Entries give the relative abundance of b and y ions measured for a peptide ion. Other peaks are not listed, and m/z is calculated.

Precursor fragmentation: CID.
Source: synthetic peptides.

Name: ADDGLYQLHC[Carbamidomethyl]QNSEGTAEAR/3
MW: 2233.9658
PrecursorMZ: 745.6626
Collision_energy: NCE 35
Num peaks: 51
223.6215 2 y(4)++
246.1561 26 y(2)
274.1454 2 y(5)++
302.0983 12 b(3)
359.1198 13 b(4)
367.1774 3 y(7)++
375.1987 18 y(3)
410.6934 3 y(8)++
446.2358 37 y(4)
467.7149 8 y(9)++
472.2038 93 b(5)
507.2380 2 b(9)++
531.7441 5 y(10)++
547.2834 36 y(5)
587.2533 8 b(10)++
604.3049 230 y(6)
611.7595 28 y(11)++
635.2672 62 b(6)
651.2826 40 b(11)++
680.2889 214 y(12)++
708.3041 119 b(12)++
733.3475 144 y(7)
736.8310 189 y(13)++
751.8201 10 b(13)++
763.3257 39 b(7)
800.8603 228 y(14)++
816.3414 127 b(14)++
820.3795 119 y(8)
844.8521 16 b(15)++
876.4098 46 b(8)
882.3919 999 y(15)++
895.3759 19 b(16)++
930.8945 18 b(17)++
934.4225 69 y(9)
938.9340 98 y(16)++
967.4447 170 y(17)++
995.4158 46 b(18)++
1013.4687 26 b(9)
1024.9581 178 y(18)++
1030.9343 7 b(19)++
1062.4811 4 y(10)
1082.4717 18 y(19)++
1173.4994 6 b(10)
1222.5117 6 y(11)
1301.5579 14 b(11)
1359.5706 2 y(12)
1415.6008 3 b(12)
1472.6547 1 y(13)
1502.6328 2 b(13)
1631.6754 1 b(14)
1688.6969 1 b(15)

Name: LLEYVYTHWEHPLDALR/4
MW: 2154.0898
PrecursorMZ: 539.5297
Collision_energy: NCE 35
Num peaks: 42
175.1190 26 y(1)
227.1754 999 b(2)
237.6372 1 y(4)++
288.2030 5 y(2)
294.1792 12 y(5)++
317.5067 2 y(8)+++
342.7056 340 y(6)++
356.2180 182 b(3)
359.2401 55 y(3)
411.2350 61 y(7)++
425.2194 71 y(10)+++
458.9019 86 y(11)+++
474.2671 156 y(4)
475.7563 34 y(8)++
491.2383 26 b(11)+++
510.2635 9 b(8)++
513.2564 256 y(12)+++
519.2813 40 b(4)
523.5893 23 b(12)+++
568.7960 106 y(9)++
587.3511 26 y(5)
603.3031 19 b(9)++
618.3497 58 b(5)
623.3053 122 b(15)+++
637.3254 42 y(10)++
661.0000 19 b(16)+++
667.8244 6 b(10)++
684.4039 155 y(6)
687.8493 159 y(11)++
736.3539 221 b(11)++
769.3810 379 y(12)++
781.4131 7 b(6)
818.9152 250 y(13)++
821.4628 13 y(7)
882.4608 3 b(7)
900.4468 55 y(14)++
950.5054 5 y(8)
964.9681 3 y(15)++
1019.5197 4 b(8)
1021.5101 2 y(16)++
1136.5847 5 y(9)
1334.6416 6 b(10)

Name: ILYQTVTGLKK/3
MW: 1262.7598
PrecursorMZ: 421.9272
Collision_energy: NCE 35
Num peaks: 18
138.1075 8 y(2)++
194.6496 2 y(3)++
223.1603 1 y(4)++
273.6841 2 y(5)++
275.2078 9 y(2)
519.3031 999 y(9)++
546.3610 604 y(5)
559.3344 19 b(10)++
575.8452 910 y(10)++
619.3450 101 b(5)
645.4294 97 y(6)
718.4134 13 b(6)
746.4771 393 y(7)
819.4611 1 b(7)
874.5356 30 y(8)
876.4825 7 b(8)
989.5666 3 b(9)
1037.5990 1 y(9)

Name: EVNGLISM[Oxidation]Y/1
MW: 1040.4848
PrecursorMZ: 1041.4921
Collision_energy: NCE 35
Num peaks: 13
329.1166 9 y(2)
343.1612 1 b(3)
400.1827 7 b(4)
416.1486 42 y(3)
513.2667 32 b(5)
529.2327 55 y(4)
626.3508 155 b(6)
642.3167 9 y(5)
699.3382 27 y(6)
713.3828 76 b(7)
813.3811 53 y(7)
860.4182 999 b(8)
912.4495 4 y(8)

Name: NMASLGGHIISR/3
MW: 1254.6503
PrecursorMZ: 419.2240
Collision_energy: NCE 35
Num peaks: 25
175.1190 23 y(1)
244.6632 4 y(4)++
246.0907 127 b(2)
262.1510 10 y(2)
313.1927 8 y(5)++
317.1278 35 b(3)
341.7034 33 y(6)++
370.2141 133 y(7)++
375.2350 16 y(3)
404.1598 13 b(4)
426.7561 39 y(8)++
441.2185 10 b(9)++
470.2722 243 y(9)++
488.3191 17 y(4)
497.7606 13 b(10)++
505.7907 999 y(10)++
517.2439 7 b(5)
541.2766 3 b(11)++
571.3110 46 y(11)++
574.2654 2 b(6)
625.3780 33 y(5)
682.3995 5 y(6)
739.4210 4 y(7)
768.3458 1 b(8)
881.4298 1 b(9)

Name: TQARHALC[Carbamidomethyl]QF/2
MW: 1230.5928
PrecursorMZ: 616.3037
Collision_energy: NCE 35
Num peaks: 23
230.1135 32 b(2)
294.1448 60 y(2)
301.1506 29 b(3)
333.1775 24 b(6)++
388.1814 8 y(6)++
389.7196 43 b(7)++
454.1755 201 y(3)
457.2518 75 b(4)
466.2320 23 y(7)++
469.7349 183 b(8)++
501.7505 85 y(8)++
533.7642 999 b(9)++
565.7798 19 y(9)++
567.2595 104 y(4)
594.3107 522 b(5)
638.2966 38 y(5)
665.3478 183 b(6)
775.3556 56 y(6)
778.4318 435 b(7)
931.4567 32 y(7)
938.4625 187 b(8)
1002.4938 91 y(8)
1066.5211 26 b(9)